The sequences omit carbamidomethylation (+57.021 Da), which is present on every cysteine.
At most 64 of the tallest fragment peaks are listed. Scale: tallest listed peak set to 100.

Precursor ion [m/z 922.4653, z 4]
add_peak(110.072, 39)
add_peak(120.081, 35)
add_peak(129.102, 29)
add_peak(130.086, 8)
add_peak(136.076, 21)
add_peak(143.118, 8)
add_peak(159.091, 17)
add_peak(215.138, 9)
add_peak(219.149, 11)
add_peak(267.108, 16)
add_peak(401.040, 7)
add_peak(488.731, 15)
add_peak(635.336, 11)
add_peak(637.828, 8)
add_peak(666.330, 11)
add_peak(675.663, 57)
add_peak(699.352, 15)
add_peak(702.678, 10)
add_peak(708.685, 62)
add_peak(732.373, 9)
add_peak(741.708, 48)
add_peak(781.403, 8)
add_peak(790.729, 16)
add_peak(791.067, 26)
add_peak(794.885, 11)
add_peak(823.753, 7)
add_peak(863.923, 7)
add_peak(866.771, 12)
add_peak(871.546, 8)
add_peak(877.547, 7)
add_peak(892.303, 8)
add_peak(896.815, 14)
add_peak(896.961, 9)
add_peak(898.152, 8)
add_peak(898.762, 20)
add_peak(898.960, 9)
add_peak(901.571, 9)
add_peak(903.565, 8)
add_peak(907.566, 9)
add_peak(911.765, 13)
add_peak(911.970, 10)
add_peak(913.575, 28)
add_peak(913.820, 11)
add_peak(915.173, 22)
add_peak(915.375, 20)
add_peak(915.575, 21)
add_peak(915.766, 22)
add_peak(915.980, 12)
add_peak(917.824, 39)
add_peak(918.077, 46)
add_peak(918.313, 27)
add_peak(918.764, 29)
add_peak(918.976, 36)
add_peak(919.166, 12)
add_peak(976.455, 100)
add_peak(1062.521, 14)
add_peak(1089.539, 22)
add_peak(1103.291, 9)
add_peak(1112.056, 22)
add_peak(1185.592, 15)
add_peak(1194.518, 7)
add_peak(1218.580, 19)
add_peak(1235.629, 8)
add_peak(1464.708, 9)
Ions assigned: y6 635.34, y9 976.46, y9²⁺ 488.73, y10 1089.54, y11 1218.58, y13 1464.71, b2 267.11, b13²⁺ 637.83, b16²⁺ 794.89, b20³⁺ 675.66, b21²⁺ 1062.52, b21³⁺ 708.69, b22²⁺ 1112.06, b22³⁺ 741.71, b23²⁺ 1185.59, b23³⁺ 790.73, b24³⁺ 823.75, b25³⁺ 866.77, y1-H2O 129.10, y1-NH3 130.09, int. TI 215.14, Imm-H 110.07, Imm-F 120.08, b23³⁺ iso1 791.07
Top candidate: HEGSVATIGITAHAQDHLGEVVFVELPEDNTSVSK
P(correct): 0.90
Mods: none; Elemental formula: C160H252N44O56; Theoretical neutral mass: 3685.8224 Da; Intensity explained: 50%; Neutral mass: 3685.832 Da; Stretches of unproven order: H1-E2, G3-H13, A14-D16, H17-E20, P27-D29, N30-K35

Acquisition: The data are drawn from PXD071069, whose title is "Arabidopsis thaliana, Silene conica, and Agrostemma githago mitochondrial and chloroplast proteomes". Experimental condition: organism: Arabidopsis thaliana; strain: Col-0; material: purified chloroplasts from rosette leaves; time: about 9 weeks after sowing; medium: potting mix, short day (10 h light); extract: PreOmics iST lysis, S-trap tryptic digest. Proteolysis: trypsin. Acquired on Q Exactive HF with HCD.